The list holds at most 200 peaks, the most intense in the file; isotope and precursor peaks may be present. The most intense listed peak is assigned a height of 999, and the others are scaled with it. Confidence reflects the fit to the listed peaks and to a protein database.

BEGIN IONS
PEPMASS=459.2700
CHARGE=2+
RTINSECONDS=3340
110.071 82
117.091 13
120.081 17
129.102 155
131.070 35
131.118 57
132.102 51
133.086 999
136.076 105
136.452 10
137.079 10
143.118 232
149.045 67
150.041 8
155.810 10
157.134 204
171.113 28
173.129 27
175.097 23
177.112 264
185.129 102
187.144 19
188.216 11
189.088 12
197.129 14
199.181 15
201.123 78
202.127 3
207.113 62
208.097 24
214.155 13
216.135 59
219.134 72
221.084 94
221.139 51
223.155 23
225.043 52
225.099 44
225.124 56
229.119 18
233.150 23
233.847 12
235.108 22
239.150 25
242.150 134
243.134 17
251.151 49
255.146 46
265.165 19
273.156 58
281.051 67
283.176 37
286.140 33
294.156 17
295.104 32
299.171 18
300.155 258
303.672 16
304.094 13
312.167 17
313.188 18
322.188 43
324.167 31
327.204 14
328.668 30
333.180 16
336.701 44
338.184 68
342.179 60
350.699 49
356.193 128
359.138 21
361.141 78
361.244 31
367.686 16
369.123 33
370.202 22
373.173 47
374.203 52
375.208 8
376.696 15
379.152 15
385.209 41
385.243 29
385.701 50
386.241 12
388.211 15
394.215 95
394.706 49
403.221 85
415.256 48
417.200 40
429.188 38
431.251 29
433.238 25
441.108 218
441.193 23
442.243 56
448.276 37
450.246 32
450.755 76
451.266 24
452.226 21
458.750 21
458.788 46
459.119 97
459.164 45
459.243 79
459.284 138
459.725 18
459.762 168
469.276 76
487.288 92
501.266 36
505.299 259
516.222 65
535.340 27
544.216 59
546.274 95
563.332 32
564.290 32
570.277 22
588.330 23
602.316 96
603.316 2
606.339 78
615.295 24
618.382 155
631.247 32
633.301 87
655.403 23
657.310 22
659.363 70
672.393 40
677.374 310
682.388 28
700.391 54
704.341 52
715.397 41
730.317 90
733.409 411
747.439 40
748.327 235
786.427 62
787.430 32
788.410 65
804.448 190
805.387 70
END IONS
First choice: LADLGSKTL - strong, 95%
Modified residues: none
Elemental formula: C40H72N10O14
Theoretical neutral mass: 916.5229 Da
Mass error: +2.7 ppm
Matched intensity: 24%
Cleavages seen: 8 of 8
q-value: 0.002
Organism: Homo sapiens
Precursor neutral mass: 916.525 Da
Residues whose order the peaks leave open: none
Matched peaks: 132.10 [y1] | 233.15 [y2] | 361.24 [y3] | 448.28 [y4] | 505.30 [y5] | 618.38 [y6] | 733.41 [y7] | 804.45 [y8] | 185.13 [b2] | 300.16 [b3] | 431.25 [y4-NH3] | 487.29 [y5-H2O] | 715.40 [y7-H2O] | 394.22 [y8-NH3(2+)] | 385.21 [b8-NH3(2+)] | 157.13 [a2] | 450.76 [prec-NH3(2+)] | 255.15 [internal-GSK-H2O] | 273.16 [internal-GSK] | 286.14 [internal-DLG] | 373.17 [internal-DLGS] | 374.20 [internal-GSKT] | 386.24 [internal-LGSK] | 375.21 [internal-GSKT+i]

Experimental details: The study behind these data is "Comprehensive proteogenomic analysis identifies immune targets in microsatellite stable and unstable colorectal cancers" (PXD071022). Species: Homo sapiens. Sample conditions: material: primary tumor tissue (colon); clinical group: colorectal adenocarcinoma; extract: HLA class I peptides (W6/32 immunoprecipitation). Note that the peptides were measured with no protease digestion. Analysis was carried out on Orbitrap Ascend.